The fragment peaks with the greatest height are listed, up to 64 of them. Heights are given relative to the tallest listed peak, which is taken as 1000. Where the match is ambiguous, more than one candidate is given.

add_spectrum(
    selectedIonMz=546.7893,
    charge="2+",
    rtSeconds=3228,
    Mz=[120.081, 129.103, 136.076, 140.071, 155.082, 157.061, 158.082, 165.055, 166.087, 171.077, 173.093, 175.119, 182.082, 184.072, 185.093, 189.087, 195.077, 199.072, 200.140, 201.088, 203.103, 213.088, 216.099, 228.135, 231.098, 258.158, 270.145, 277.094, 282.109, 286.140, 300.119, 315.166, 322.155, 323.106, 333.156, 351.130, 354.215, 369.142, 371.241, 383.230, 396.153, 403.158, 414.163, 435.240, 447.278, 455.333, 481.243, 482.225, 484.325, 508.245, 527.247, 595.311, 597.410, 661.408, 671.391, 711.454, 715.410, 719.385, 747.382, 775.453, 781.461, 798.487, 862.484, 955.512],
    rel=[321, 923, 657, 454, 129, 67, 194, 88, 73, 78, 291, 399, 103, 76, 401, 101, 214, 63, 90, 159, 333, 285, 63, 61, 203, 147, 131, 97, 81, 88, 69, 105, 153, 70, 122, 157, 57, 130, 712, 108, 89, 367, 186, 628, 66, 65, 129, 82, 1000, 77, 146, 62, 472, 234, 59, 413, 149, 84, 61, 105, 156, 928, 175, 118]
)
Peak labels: y(1)+ +R at 175.119, y(2)+ +M(+15.99) at 322.155, y(3)+ +I at 435.240, y(5)+ +LI at 661.408, y(6)+ +N at 775.453, y(7)+ +S at 862.484, b(2)+ +ET at 231.098, y(2)-CH4SO+ at 258.158, y(3)-CH4SO+ at 371.241, y(4)-CH4SO+ at 484.325, y(5)-CH4SO+ at 597.410, y(6)-CH4SO+ at 711.454, y(7)-CH4SO+ at 798.487, b(2)-H2O+ at 213.088, b(3)-H2O+ at 300.119, b(4)-H2O+ at 414.163, b(5)-H2O+ at 527.247, a(2)+ at 203.103, SNL internal at 315.166
Candidate: ETSNLIIM(+15.99)R (confidence 99%)
Mods: oxidation on M8; Elemental formula: C45H81N13O16S; Theoretical neutral mass: 1091.5645 Da; Mass error: -0.4 ppm; Share of listed intensity explained: 48%; Backbone bonds with an ion: 6 of 8; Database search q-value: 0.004; From protein: Non-receptor tyrosine-protein kinase TYK2 (TYK2, P29597); Species: Homo sapiens; Measured neutral mass: 1091.564 Da; Order not shown by the fragments: E1-T2

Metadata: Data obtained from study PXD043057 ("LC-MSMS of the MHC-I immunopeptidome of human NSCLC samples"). Taxonomy: Homo sapiens. The sample: material: lung tumor tissue; clinical group: non-small cell lung carcinoma; extract: MHC class I immunoprecipitation (W6/32), eluted peptides. Peptides analyzed as is, no protease digest. The mass spectrometer was orbitrap.